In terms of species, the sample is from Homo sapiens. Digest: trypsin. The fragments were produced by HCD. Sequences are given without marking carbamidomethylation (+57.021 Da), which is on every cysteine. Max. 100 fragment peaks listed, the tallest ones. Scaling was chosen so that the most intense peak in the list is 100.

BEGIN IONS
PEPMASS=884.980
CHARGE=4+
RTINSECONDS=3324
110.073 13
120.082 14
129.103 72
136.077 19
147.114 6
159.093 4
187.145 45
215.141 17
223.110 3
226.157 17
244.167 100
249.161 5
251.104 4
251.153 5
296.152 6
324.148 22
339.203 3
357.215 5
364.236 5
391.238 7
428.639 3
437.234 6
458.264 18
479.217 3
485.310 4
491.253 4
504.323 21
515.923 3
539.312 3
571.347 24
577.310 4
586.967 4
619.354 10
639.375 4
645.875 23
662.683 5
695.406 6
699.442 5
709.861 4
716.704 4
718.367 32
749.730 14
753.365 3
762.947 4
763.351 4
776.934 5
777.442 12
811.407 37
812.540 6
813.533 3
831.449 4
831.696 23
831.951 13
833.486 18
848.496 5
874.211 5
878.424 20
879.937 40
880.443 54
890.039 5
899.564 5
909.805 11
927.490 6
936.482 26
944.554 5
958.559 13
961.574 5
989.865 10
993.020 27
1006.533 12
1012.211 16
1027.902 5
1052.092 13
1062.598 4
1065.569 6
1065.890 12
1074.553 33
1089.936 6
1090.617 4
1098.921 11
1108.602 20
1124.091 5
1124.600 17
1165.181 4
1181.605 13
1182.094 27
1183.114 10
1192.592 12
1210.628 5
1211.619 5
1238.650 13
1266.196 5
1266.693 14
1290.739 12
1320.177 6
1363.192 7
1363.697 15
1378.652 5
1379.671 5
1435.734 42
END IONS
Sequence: TLKDLKLSYLDVYLIHWPQGFKSGDDLFPK
Posterior probability: 0.99
Mods: none | Chemical formula: C169H254N38O45 | Calculated mass: 3535.8755 Da | Explained intensity: 76% | Backbone bonds with an ion: 24 of 29 | Organism: Homo sapiens | Neutral mass: 3535.891 Da
Ion assignments:
y1 147.114
y2 244.167
y3 391.238
y4 504.323
y5 619.354
y8 878.424
y9 1006.533
y10^2 577.310
y11 1210.628
y13 1435.734
y13^2 718.367
y14^2 811.407
y15^2 879.937
y15^3 586.967
y16^2 936.482
y17^2 993.020
y18^2 1074.553
y18^3 716.704
y19^2 1124.091
y19^3 749.730
y20^2 1181.605
y23^2 1363.192
y27^3 1065.569
y28^4 831.449
b2 215.141
b4 458.264
b5 571.347
b6 699.442
b7 812.540
b8 899.564
b11 1290.739
b11^2 645.875
b12^2 695.406
b13^2 776.934
b14^2 833.486
b15^2 890.039
b16^2 958.559
b16^3 639.375
b21^2 1266.196
y1-H2O 129.103
y2-H2O 226.157
y11-H2O 1192.592
y13-NH3^2 709.861
y16-H2O^2 927.490
a2 187.145
int(SY-CO) 223.110
int(SY) 251.104
int(IH) 251.153
int(HW-CO) 296.152
int(HW) 324.148
int(LKD) 357.215
int(LIH) 364.236
int(IHW) 437.234
int(SYLD) 479.217
int(KDLK) 485.310
int(YLDV) 491.253
imm(H) 110.073
imm(F) 120.082
imm(Y) 136.077
imm(W) 159.093
y15^2 iso1 880.443
b21^2 iso1 1266.693
y23^2 iso1 1363.697